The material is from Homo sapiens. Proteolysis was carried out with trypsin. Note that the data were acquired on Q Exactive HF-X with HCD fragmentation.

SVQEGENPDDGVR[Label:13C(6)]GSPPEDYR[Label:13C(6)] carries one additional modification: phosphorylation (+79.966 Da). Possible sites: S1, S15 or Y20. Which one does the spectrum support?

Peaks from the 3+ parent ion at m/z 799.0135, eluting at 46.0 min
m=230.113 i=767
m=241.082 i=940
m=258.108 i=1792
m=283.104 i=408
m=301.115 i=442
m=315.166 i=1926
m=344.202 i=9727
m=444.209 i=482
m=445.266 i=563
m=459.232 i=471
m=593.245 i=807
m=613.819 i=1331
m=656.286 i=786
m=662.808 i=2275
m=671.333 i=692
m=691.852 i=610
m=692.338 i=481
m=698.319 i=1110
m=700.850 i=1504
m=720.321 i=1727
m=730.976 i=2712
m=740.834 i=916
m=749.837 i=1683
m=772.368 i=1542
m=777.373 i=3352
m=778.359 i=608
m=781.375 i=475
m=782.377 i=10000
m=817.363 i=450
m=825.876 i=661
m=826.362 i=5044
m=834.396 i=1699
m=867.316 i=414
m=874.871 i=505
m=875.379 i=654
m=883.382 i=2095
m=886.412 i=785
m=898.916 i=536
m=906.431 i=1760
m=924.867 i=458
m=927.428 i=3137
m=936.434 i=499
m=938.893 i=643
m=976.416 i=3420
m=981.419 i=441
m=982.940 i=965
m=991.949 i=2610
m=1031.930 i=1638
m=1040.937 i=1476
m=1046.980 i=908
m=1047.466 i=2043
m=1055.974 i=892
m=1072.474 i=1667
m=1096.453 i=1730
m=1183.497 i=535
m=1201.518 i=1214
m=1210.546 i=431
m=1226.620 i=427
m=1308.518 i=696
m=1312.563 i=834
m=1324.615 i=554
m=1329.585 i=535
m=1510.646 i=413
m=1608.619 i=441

The observation of y2 at 344.202, y3 at 459.232 and y6 at 782.377 is consistent with S15 and inconsistent with Y20. S15 fits y11 2+ at 662.808, y14 2+ at 826.362 and y17 2+ at 976.416; the alternative, S1, fails to. SVQEGENPDDGVR[Label:13C(6)]GS[Phospho]PPEDYR[Label:13C(6)], with S15 as the site.

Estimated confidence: confident
Annotation:
m/z 230.113: int. QE-CO
m/z 258.108: int. QE
m/z 283.104: int. GEN-H2O
m/z 301.115: int. GEN
m/z 315.166: b3
m/z 344.202: y2
m/z 444.209: b4
m/z 459.232: y3
m/z 613.819: y11-H3PO4 2+
m/z 662.808: y11 2+
m/z 671.333: y12-H3PO4 2+
m/z 720.321: y12 2+
m/z 777.373: y14-H3PO4 2+
m/z 782.377: y6
m/z 817.363: y14-H2O 2+
m/z 826.362: y14 2+
m/z 834.396: y15-H3PO4 2+
m/z 874.871: y15-NH3 2+
m/z 875.379: y15-NH3 2+ isotope
m/z 883.382: y15 2+
m/z 898.916: y16-H3PO4 2+
m/z 927.428: y17-H3PO4 2+
m/z 938.893: y16-H2O 2+
m/z 976.416: y17 2+
m/z 991.949: y18-H3PO4 2+
m/z 1031.930: y18-H2O 2+
m/z 1040.937: y18 2+
m/z 1055.974: y19-H3PO4 2+
m/z 1096.453: y19-NH3 2+
m/z 1324.615: y11